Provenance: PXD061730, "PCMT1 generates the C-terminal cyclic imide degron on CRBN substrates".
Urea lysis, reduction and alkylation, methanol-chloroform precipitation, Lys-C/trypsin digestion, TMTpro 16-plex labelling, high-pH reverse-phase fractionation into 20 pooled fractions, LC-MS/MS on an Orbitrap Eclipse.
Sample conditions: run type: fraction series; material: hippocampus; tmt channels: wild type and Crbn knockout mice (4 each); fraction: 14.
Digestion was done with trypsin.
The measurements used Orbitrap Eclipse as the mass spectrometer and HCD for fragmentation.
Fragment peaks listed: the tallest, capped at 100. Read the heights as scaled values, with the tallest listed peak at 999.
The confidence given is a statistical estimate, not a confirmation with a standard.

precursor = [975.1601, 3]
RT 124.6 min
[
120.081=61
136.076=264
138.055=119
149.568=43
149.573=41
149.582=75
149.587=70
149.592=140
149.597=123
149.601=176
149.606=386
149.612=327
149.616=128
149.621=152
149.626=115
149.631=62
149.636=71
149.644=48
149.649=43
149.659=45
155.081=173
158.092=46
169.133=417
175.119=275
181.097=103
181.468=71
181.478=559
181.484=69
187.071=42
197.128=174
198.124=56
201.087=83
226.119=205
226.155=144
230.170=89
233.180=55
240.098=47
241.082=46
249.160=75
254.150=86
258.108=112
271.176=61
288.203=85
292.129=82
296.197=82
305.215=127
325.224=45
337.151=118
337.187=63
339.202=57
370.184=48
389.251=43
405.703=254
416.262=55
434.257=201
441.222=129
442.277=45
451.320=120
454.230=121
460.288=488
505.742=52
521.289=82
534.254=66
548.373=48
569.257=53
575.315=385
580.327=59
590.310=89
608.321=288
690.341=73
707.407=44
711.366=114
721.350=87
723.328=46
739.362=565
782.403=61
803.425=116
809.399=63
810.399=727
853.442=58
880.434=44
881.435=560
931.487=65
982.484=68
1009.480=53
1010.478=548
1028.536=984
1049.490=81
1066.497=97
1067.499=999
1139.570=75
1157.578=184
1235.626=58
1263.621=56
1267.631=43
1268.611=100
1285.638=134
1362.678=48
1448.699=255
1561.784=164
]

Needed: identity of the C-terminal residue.
Arginine, R.

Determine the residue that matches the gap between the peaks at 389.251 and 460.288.
Subtraction gives 71.037, which matches the residue mass of alanine (A) (71.037).

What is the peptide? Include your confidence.
(+304.21)-ESSMAAEGPVVLYQEPQLDDATLR
Estimated probability: 0.99

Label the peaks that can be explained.
b8 at 1067.50, y9 at 1028.54, b5 at 810.40, b4 at 739.36, b6 at 881.44, b7 at 1010.48, y4 at 460.29, internal PV-CO at 169.13, y5 at 575.32, b3 at 608.32, y1 at 175.12, imm. Y at 136.08, y12 at 1448.70, internal PQ at 226.12, b1 at 434.26, y10 at 1157.58, internal PV at 197.13, internal GP at 155.08, y13 at 1561.78, y11 at 1285.64, cleaved tag at 305.22, internal PQLD at 454.23, y7 at 803.43, a4 at 711.37, internal QE at 258.11, y11-NH3 at 1268.61, b3-H2O at 590.31, b4-H2O at 721.35, internal GPV at 254.15, y2 at 288.20, internal AE at 201.09, internal YQ at 292.13, internal PVV at 296.20, b2 at 521.29, b8-H2O at 1049.49, y10-H2O at 1139.57, y6 at 690.34, a7 at 982.48, internal LYQE at 534.25, y8 at 931.49, y2-NH3 at 271.18, a5 at 782.40, a3 at 580.33, a6 at 853.44, a10 at 1235.63, internal PQL at 339.20, internal PQ-CO at 198.12, b10 at 1263.62, internal PQLDD at 569.26, b11 at 1362.68, internal QE-H2O at 240.10, y1-NH3 at 158.09, y4-H2O at 442.28, y11-H2O at 1267.63, y3 at 389.25, internal EG at 187.07

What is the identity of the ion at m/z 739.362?
m/z 739.362 is due to b4, that is, the first 4 residues (ESSM), charge 1+.

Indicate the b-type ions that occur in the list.
b1, b2, b3, b4, b5, b6, b7, b8, b10 and b11.

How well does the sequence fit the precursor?
Theoretical m/z 975.1608; mass error -0.7 ppm.

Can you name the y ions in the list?
y1, y2, y3, y4, y5, y6, y7, y8, y9, y10, y11, y12 and y13.